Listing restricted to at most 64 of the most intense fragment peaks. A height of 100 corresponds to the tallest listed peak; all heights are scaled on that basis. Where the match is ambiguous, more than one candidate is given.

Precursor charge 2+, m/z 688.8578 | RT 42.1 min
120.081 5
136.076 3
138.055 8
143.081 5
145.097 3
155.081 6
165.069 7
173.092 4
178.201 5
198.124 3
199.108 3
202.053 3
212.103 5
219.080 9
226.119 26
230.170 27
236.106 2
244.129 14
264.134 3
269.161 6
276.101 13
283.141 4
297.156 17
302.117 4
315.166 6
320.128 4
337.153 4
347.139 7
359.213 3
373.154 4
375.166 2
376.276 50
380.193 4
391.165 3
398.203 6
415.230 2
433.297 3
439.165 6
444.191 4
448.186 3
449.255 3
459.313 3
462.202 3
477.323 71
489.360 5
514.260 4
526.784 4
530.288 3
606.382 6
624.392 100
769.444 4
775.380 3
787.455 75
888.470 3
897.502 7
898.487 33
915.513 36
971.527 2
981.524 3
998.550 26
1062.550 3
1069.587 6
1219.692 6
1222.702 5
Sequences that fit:
  AATAM(ox)QYFTK(tmt) | 99%
Chemical formula: C59[13C]4H98N13[15N]O18S
Calculated mass: 1375.7009 Da
Precursor error: +0.1 ppm
Backbone bonds with an ion: 8 of 9
From protein: GTP cyclohydrolase 1 (Gch1, Q05915)
Neutral mass: 1375.701 Da
Stretches of unproven order: none
Peak annotations:
  376.276 y1
  477.323 y2
  624.392 y3
  787.455 y4
  915.513 y5
  1062.550 y6
  143.081 b2
  244.129 b3
  315.166 b4
  462.202 b5
  459.313 y2-H2O
  606.382 y3-H2O
  769.444 y4-H2O
  897.502 y5-H2O
  898.487 y5-NH3
  449.255 y5-H2O²⁺
  998.550 y6-CH4SO
  1069.587 y7-CH4SO
  226.119 b3-H2O
  297.156 b4-H2O
  398.203 b5-CH4SO
  444.191 b5-H2O
  145.097 int(AT-CO)
  155.081 int(AT-H2O)
  173.092 int(AT)
  219.080 int(AM(ox))
  276.101 int(M(ox)Q)
  302.117 int(TAM(ox)-H2O)
  320.128 int(TAM(ox))
  347.139 int(AM(ox)Q)
  391.165 int(ATAM(ox))
  439.165 int(M(ox)QY)
  448.186 int(TAM(ox)Q)
  120.081 F immonium
  136.076 Y immonium
  230.170 cleaved tag

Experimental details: In terms of species, the sample is from Mus musculus. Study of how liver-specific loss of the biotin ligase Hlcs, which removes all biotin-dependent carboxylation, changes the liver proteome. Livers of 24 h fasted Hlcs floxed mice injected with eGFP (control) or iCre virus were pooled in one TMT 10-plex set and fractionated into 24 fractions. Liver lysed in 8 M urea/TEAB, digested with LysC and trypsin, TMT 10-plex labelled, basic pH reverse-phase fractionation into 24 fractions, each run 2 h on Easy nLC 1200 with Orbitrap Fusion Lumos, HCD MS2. Recorded for this sample: run type: fraction series; material: liver; genotype: Hlcs floxed; time: 24 h fasted; tmt mix: eGFP-injected control and iCre-injected Hlcs liver knockout; fraction: 16. The digestion used trypsin. Precursors were fragmented using HCD; instrument: Orbitrap Fusion Lumos.